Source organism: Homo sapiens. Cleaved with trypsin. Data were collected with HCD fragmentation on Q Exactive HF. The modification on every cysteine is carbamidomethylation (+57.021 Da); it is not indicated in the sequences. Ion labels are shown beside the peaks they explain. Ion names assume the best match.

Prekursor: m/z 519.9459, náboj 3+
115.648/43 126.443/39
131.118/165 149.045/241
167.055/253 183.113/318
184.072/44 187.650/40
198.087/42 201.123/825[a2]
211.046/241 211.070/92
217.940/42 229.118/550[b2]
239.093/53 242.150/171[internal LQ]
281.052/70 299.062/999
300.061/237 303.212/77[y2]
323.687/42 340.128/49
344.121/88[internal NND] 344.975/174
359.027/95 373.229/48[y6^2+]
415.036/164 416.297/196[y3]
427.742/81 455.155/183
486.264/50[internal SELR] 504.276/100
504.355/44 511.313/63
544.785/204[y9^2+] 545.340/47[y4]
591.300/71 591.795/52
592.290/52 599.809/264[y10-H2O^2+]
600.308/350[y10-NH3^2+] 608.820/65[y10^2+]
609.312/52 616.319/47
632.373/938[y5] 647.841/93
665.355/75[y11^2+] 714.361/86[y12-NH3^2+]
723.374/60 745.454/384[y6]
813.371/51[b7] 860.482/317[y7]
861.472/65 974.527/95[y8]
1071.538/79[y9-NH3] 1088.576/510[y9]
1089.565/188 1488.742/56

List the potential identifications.
LDLQNNDISELRK - almost certain, 99%

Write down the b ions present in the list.
b2 and b7.

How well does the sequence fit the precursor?
The mass error is 0.0 ppm, as the calculated m/z is 519.9459.

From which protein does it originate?
Biglycan (BGN, P21810), residues 95 to 107.